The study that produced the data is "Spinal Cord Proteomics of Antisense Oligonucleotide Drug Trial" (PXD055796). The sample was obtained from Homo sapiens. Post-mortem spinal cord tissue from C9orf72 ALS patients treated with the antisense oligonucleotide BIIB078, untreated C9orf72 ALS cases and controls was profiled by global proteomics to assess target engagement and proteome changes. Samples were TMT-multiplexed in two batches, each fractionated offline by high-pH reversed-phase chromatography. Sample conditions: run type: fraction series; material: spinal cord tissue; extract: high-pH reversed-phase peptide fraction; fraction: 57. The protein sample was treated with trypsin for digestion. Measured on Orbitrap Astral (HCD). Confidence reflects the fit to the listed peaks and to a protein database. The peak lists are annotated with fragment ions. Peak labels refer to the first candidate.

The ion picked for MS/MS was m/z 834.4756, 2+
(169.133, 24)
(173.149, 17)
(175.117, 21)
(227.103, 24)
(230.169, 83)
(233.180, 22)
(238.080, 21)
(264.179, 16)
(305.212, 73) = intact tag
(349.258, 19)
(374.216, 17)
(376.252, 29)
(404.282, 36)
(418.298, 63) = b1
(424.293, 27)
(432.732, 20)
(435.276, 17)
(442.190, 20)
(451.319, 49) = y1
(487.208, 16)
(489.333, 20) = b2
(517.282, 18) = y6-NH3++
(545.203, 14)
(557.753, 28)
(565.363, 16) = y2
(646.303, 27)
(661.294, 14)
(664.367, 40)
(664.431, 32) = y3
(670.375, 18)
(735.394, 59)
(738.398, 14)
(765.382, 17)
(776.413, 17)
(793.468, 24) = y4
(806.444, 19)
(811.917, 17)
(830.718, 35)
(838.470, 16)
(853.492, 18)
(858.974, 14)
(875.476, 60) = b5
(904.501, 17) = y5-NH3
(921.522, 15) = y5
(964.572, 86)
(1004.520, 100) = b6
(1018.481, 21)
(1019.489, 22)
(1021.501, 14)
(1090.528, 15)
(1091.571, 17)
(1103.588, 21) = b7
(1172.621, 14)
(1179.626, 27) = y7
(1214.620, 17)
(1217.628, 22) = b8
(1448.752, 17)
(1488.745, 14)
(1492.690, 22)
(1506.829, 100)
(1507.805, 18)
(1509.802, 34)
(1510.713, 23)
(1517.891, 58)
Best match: [TMTpro]-LAEEQEVNK[TMTpro]
P(correct): 0.99
Next best: nothing close
PTMs: a TMTpro tag on the N-terminus and a TMTpro tag on K9; Share of listed intensity explained: 30%; Bonds covered: 7 of 8; Measured neutral mass: 1666.937 Da